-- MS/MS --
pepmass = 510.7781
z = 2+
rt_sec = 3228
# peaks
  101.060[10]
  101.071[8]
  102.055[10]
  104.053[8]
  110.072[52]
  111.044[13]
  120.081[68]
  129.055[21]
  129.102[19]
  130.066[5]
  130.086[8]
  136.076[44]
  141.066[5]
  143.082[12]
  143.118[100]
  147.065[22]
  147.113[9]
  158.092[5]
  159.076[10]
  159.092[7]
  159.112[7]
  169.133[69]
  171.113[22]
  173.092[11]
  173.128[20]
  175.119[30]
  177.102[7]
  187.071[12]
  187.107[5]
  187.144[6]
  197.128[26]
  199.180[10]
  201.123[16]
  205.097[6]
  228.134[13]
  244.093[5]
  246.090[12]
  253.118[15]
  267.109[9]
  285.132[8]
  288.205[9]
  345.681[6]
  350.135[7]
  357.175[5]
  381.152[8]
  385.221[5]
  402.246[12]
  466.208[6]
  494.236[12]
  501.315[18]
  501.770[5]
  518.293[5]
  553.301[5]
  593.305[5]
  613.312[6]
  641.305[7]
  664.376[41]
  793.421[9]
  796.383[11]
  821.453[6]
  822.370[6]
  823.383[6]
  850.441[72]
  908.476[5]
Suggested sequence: GIGEYVNLR
ID confidence: 0.99
Modified residues: none
Chemical formula: C45H73N13O14
Monoisotopic mass: 1019.5400 Da
Precursor error: +1.6 ppm
Share of listed intensity explained: 40%
Backbone bonds with an ion: 7 of 8
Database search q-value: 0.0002
Protein match: RNA helicase (Prp16, Q9VY54)
Protein positions: 1088-1096
Protein's organism: Drosophila melanogaster
Order taken from the database: G1-I2
Labelled peaks: 102.06 = E immonium, 136.08 = Y immonium, 143.12 = a2, 158.09 = y1-NH3, 171.11 = b2, 175.12 = y1, 228.13 = b3, 288.21 = y2, 350.14 = internal GEY, 357.18 = b4, 385.22 = y3-NH3, 402.25 = y3, 501.32 = y4, 501.77 = parent-H2O^2, 664.38 = y5, 793.42 = y6, 850.44 = y7

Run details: In terms of species, the sample is from Drosophila melanogaster. The sample was digested using trypsin. The fragmentation method was HCD, and the measurements were made on Q Exactive.